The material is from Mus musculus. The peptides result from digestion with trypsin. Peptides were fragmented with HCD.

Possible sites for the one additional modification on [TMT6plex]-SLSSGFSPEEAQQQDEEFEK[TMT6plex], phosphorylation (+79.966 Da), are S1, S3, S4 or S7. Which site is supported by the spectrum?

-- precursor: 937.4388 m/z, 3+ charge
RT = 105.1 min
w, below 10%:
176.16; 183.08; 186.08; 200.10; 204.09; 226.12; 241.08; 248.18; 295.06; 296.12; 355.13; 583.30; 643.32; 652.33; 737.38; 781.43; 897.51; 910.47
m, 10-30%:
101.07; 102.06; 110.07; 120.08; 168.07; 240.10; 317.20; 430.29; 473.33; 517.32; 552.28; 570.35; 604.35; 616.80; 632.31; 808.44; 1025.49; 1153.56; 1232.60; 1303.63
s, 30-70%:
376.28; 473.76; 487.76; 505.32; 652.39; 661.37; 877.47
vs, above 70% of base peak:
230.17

The modification lies on S7, hence [TMT6plex]-SLSSGFS[Phospho]PEEAQQQDEEFEK[TMT6plex]. Localization to S7 is in line with b4 at 604.35, b5 at 661.37 and b6 at 808.44; localization to S4 is not. Ion(s) b4 at 604.35, b5 at 661.37 and b6 at 808.44: match for S7, no match for S3. Fits S7, not S1: b2 at 430.29, b5 at 661.37 and b6 at 808.44.

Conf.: 99%
Matched peaks:
m/z 376.28: y1
m/z 505.32: y2
m/z 652.39: y3
m/z 781.43: y4
m/z 910.47: y5
m/z 1025.49: y6
m/z 1153.56: y7
m/z 317.20: b1
m/z 430.29: b2
m/z 517.32: b3
m/z 604.35: b4
m/z 661.37: b5
m/z 808.44: b6
m/z 632.31: y8-H2O(2+)
m/z 877.47: b7-H3PO4
m/z 1232.60: b10-H3PO4
m/z 1303.63: b11-H3PO4
m/z 200.10: internal AQ
m/z 101.07: immonium Q
m/z 102.06: immonium E
m/z 120.08: immonium F
m/z 230.17: tag ion